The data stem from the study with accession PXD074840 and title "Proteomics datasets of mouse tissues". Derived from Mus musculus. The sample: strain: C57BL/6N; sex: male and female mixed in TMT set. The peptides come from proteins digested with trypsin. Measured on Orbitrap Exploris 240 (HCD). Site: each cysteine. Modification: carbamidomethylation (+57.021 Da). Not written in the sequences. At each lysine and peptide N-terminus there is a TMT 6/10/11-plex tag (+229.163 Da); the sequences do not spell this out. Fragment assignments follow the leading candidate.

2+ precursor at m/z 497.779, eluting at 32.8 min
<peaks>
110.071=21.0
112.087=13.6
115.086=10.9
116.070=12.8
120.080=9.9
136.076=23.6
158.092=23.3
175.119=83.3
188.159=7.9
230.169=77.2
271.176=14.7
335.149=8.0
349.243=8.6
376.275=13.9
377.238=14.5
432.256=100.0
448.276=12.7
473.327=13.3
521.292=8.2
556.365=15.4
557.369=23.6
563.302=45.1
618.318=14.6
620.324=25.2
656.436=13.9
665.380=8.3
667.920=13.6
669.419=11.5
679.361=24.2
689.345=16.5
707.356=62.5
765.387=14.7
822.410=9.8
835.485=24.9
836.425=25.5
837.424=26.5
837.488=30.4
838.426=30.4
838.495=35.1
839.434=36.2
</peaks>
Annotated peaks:
mz,ion
175.119,y1
432.256,y4
618.318,y6
377.238,b1
448.276,b2
563.302,b3
620.324,b4
707.356,b5
158.092,y1-NH3
271.176,y2-NH3
689.345,b5-H2O
349.243,a1
679.361,a5
112.087,imm. R-NH3
120.080,imm. F
230.169,cleaved tag
Proposed peptides:
1. FADGSIR (confidence 99%)
Modified residues: only the fixed ones
Molecular formula: C41[13C]4H72N11[15N]O13
Intensity explained: 55%
Protein's organism: Mus musculus
Precursor neutral mass: 993.543 Da
Residues whose order the peaks leave open: none